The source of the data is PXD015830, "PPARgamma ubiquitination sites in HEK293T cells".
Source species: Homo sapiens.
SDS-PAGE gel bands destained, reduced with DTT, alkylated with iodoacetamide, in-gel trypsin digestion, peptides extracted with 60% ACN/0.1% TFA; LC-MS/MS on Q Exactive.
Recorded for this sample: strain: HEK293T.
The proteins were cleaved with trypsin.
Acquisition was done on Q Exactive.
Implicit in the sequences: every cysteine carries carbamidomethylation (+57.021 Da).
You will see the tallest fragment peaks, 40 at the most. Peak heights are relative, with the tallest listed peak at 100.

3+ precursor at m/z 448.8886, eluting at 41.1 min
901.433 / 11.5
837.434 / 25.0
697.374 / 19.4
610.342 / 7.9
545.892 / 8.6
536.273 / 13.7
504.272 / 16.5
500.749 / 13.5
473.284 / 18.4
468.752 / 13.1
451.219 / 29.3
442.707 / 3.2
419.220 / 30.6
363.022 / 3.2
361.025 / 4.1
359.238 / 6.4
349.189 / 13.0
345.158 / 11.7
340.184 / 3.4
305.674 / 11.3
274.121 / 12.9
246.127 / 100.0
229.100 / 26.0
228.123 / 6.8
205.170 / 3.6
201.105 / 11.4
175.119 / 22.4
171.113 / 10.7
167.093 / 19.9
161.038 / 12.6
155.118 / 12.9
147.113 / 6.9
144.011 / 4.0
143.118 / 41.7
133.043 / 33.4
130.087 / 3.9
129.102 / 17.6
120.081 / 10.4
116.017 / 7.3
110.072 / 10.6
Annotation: 110.072 -> immonium H, 133.043 -> a1, 143.118 -> internal-AV-CO, 171.113 -> internal-AV, 175.119 -> y1, 246.127 -> a2, 274.121 -> b2, 305.674 -> y5^2, 340.184 -> y6-H2O^2, 345.158 -> b3, 349.189 -> y6^2, 359.238 -> y3, 419.220 -> y8-CH4SO^2, 442.707 -> y8-NH3^2, 451.219 -> y8^2, 468.752 -> y9-CH4SO^2, 473.284 -> y4, 500.749 -> y9^2, 504.272 -> y10-CH4SO^2, 536.273 -> y10^2, 610.342 -> y5, 697.374 -> y6, 837.434 -> y8-CH4SO, 901.433 -> y8
Candidates:
* CLAVGM(ox)SHNAIR: confident
Elemental formula: C54H93N19O17S2
Mass error: +0.1 ppm
Share of listed intensity explained: 75%
Bonds covered: 8 of 11
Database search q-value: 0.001
Source protein: Peroxisome proliferator-activated receptor gamma (PPARG, P37231)
Location: 198-209
Order not shown by the fragments: C1-L2, G5-M6, A10-I11